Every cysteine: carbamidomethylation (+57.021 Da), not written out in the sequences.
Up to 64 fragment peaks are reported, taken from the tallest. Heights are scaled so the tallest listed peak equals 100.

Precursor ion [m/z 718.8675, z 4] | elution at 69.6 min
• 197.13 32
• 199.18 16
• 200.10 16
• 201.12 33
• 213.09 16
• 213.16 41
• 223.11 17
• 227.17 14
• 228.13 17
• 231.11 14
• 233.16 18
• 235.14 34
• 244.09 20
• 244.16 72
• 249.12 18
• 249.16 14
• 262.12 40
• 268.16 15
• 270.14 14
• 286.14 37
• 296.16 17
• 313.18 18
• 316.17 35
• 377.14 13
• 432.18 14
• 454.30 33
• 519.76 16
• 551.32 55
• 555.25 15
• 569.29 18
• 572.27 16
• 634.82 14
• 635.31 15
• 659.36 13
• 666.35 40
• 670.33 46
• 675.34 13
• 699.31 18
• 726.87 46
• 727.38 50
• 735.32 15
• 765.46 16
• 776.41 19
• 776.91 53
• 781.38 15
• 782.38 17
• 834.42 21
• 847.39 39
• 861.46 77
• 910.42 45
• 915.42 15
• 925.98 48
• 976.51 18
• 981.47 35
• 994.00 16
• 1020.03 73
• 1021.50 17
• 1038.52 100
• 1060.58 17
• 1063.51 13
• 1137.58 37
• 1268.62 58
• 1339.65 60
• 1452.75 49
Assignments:
551.32 y4
666.35 y5 +D
781.38 y6 +D
910.42 y7 +E
1038.52 y8 +K
519.76 y8^2
1137.58 y9 +V
569.29 y9^2
1268.62 y10 +M
634.82 y10^2
1339.65 y11 +A
670.33 y11^2
1452.75 y12 +L
726.87 y12^2
776.41 y13^2 +V
861.46 y15^2 +GL
925.98 y16^2 +E
976.51 y17^2 +T
1020.03 y18^2 +S
200.10 b2 +QA
313.18 b3 +L
572.27 b6 +GDS
735.32 b7 +Y
1021.50 y8-17
296.16 b3-17
555.25 b6-17
213.16 internal-LV
231.11 internal-MV
249.12 internal-FT
286.14 internal-LGD
316.17 internal-LAM
727.38 y12^2 13C
Possible peptides:
#1 QALGDSYVSTEGLVLAMVKEDDKFTR: almost certain
Modifications: none | Formula: C125H202N32O43S | Protein's organism: Phaeodactylum tricornutum | Precursor neutral mass: 2871.441 Da

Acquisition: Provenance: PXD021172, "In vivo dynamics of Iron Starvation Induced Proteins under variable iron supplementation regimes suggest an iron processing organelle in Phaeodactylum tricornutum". Source organism: Phaeodactylum tricornutum. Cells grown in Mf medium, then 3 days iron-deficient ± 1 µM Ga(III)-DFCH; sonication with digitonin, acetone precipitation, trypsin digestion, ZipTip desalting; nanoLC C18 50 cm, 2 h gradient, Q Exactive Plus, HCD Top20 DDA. Sample conditions: material: cells. Proteins were proteolysed with trypsin. Which instrument? Q Exactive Plus.